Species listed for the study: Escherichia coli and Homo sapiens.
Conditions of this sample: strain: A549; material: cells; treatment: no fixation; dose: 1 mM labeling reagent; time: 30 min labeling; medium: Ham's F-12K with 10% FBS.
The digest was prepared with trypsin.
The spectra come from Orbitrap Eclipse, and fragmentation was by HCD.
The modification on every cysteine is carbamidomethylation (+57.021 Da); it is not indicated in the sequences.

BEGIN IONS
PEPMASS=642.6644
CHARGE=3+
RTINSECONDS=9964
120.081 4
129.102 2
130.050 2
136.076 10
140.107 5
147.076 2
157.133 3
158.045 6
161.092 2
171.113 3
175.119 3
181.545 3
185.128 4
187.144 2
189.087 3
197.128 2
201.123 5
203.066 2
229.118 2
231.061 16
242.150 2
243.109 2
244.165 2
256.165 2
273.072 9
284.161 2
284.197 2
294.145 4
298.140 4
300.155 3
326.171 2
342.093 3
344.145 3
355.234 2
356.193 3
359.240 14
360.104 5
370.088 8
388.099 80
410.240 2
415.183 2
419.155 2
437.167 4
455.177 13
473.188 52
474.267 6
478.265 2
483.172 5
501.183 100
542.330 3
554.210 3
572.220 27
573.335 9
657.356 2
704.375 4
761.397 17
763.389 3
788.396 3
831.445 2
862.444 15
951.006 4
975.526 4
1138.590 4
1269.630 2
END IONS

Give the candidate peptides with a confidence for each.
STIGGQIMYLTGMVDK(+56.03)R - 90%

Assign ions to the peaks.
175.119 = y1 | 359.240 = y2 | 474.267 = y3 | 573.335 = y4 | 704.375 = y5 | 761.397 = y6 | 862.444 = y7 | 975.526 = y8 | 1138.590 = y9 | 1269.630 = y10 | 189.087 = b2 | 657.356 = b7 | 788.396 = b8 | 284.161 = b3-H2O | 161.092 = a2 | 136.076 = imm. Y

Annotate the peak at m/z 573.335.
The ion y4 accounts for m/z 573.335: the last 4 residues (VDKR), charge 1+.